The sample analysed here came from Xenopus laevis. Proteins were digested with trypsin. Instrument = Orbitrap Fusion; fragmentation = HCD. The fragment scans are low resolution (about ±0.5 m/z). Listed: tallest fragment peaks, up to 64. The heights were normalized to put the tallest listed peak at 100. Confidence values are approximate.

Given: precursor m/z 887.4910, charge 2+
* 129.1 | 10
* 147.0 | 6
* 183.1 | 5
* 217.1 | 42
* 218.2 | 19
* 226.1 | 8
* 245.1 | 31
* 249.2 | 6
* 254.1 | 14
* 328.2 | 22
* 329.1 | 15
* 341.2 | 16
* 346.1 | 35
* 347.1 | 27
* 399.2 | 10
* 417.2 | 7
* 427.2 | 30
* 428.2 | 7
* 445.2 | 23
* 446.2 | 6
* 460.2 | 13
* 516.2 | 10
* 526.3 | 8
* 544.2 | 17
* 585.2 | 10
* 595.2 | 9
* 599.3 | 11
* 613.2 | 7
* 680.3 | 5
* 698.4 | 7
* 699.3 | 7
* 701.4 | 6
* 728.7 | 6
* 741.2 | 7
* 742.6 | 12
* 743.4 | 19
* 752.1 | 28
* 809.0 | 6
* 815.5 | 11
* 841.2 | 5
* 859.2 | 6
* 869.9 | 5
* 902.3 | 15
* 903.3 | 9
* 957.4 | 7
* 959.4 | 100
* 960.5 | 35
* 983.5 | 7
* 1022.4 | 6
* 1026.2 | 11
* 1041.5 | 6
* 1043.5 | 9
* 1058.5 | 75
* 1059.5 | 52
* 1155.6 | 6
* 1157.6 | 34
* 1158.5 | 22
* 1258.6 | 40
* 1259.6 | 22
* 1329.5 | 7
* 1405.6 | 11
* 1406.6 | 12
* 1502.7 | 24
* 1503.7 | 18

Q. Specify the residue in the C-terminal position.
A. K, lysine.

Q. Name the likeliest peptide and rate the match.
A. {"ASIPFTVVGSNQLIEAK": "high"}

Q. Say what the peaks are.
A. [(959.4, "y9"), (1058.5, "y10"), (1059.5, "y10 M+1"), (1258.6, "y12"), (960.5, "y9 M+1"), (1157.6, "y11"), (752.1, "y14 2+"), (347.1, "y3"), (1502.7, "y14"), (1158.5, "y11 M+1"), (1259.6, "y12 M+1"), (1503.7, "y14 M+1"), (341.2, "a4"), (902.3, "y8"), (254.1, "b3-H2O"), (460.2, "y4"), (1405.6, "y13"), (815.5, "y7 or b8"), (599.3, "b6-H2O"), (516.2, "b5"), (903.3, "y8 M+1"), (698.4, "b7-H2O"), (701.4, "y6"), (147.0, "y1"), (1041.5, "y10-NH3")]